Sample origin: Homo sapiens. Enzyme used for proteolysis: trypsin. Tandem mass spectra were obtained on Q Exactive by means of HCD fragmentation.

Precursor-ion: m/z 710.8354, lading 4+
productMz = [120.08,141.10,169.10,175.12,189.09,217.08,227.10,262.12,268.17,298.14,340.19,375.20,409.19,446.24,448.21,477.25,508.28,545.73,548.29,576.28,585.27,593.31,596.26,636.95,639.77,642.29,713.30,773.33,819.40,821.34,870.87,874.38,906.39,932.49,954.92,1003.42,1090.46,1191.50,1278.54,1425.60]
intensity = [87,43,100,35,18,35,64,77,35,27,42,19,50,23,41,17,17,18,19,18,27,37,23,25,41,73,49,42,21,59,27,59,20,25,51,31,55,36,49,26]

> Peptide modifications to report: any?
No modifications to list.

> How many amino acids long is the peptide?
26 residues long.

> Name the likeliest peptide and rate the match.
  FNFLAPELPAVSEFSTSETMGHSADR (prob. 99%)

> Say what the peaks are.
120.08  F immonium
141.10  int(AP-CO)
169.10  int(AP)
175.12  y1
189.09  int(ST)
217.08  int(SE)
227.10  int(PE)
262.12  b2
268.17  int(PAV)
298.14  int(APE)
340.19  int(PEL)
375.20  int(NFL)
409.19  b3
446.24  int(NFLA)
448.21  y4
508.28  int(PELPA)
545.73  y10^2
576.28  b5-NH3
585.27  y5
593.31  b5
596.26  y11^2
636.95  y18^3
639.77  y12^2
642.29  y6
713.30  y13^2
773.33  y7
819.40  b7
821.34  y15^2
870.87  y16^2
874.38  y8
906.39  y17^2
932.49  b8
954.92  y18^2
1003.42  y9
1090.46  y10
1191.50  y11
1278.54  y12
1425.60  y13

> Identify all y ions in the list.
y1, y4, y5, y6, y7, y8, y9, y10, y11, y12, y13, y15, y16, y17 and y18.

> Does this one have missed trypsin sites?
None were missed.

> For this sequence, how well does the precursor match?
Against the calculated m/z of 710.8354, the error is +0.1 ppm.

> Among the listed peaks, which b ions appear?
b2, b3, b5, b7 and b8.